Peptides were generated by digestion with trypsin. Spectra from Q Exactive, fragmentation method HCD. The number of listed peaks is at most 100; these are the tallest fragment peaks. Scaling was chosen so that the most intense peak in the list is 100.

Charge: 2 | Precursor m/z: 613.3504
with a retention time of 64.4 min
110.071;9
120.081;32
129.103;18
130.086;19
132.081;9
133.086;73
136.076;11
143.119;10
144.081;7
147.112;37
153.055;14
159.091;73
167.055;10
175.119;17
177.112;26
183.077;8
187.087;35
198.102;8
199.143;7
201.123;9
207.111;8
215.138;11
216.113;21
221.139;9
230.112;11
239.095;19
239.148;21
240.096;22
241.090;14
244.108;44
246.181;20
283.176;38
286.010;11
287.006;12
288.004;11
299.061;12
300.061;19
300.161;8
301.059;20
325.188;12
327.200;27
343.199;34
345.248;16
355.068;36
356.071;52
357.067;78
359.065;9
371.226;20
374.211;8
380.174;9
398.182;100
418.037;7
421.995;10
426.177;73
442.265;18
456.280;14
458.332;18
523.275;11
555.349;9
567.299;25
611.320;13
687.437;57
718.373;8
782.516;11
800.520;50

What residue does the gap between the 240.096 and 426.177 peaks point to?
gap=186.081; residue=tryptophan (W); residue mass=186.079

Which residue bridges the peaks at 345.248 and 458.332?
A difference of 113.084 is observed; it matches leucine or isoleucine (L/I), residue mass 113.084.

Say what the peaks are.
147.112 y1 +K
246.181 y2 +V
345.248 y3 +V
458.332 y4 +L
687.437 y6 +TQ
800.520 y7 +L
183.077 b2 +(pyro)-QA
240.096 b3 +G
426.177 b4 +W
129.103 y1-H2O
130.086 y1-NH3
782.516 y7-H2O
398.182 a4
325.188 int. LTQ-H2O
343.199 int. LTQ
442.265 int. TQLV
456.280 int. LTQL
159.091 Imm-W

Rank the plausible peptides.
(pyro)-QAGWLTQLVVK - 99%

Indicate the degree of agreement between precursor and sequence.
The calculated m/z is 613.3506, so the error is -0.3 ppm.

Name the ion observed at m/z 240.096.
m/z 240.096, ion b3, the first 3 residues (QAG), charge 1+.

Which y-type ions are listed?
y1, y2, y3, y4, y6 and y7.

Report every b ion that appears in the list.
b2, b3 and b4.